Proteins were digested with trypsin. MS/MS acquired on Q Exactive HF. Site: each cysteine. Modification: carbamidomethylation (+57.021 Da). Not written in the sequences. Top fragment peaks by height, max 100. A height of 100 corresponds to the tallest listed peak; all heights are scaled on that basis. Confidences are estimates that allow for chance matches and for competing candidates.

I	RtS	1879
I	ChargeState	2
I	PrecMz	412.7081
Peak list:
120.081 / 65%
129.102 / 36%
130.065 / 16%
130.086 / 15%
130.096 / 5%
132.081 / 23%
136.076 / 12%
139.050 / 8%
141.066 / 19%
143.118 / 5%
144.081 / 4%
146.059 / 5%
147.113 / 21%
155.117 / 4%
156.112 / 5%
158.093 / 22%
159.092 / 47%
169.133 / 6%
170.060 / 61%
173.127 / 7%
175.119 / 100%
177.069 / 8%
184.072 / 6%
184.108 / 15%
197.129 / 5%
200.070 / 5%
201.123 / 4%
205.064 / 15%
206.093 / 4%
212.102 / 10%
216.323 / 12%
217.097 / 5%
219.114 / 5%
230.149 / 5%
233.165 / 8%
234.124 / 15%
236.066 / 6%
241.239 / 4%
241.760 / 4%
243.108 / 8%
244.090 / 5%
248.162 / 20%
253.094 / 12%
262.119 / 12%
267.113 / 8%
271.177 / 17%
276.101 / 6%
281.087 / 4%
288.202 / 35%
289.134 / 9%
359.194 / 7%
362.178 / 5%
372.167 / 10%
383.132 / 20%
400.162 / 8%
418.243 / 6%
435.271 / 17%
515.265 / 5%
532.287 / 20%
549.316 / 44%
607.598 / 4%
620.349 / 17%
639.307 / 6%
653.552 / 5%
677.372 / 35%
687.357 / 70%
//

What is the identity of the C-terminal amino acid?
Arginine, i.e. R.

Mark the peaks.
175.119 (y1 +R) | 288.202 (y2 +L) | 435.271 (y3 +F) | 549.316 (y4 +N) | 620.349 (y5 +A) | 677.372 (y6 +G) | 205.064 (b2 +M(+15.99)G) | 276.101 (b3 +A) | 158.093 (y1-17) | 271.177 (y2-17) | 418.243 (y3-17) | 532.287 (y4-17) | 141.066 (b2-64) | 212.102 (b3-64) | 177.069 (a2) | 243.108 (int GAN) | 120.081 (Imm-F)

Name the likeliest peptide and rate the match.
* M(+15.99)GANFLR, probability 99%

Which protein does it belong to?
Elongation factor G (fusA, B4EYV7, Proteus mirabilis), residues 147 to 153.

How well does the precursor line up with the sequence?
Theoretical m/z = 412.7078, thus error = +0.7 ppm.

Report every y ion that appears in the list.
y1, y2, y3, y4, y5 and y6.

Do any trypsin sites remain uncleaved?
Missed cleavages: none.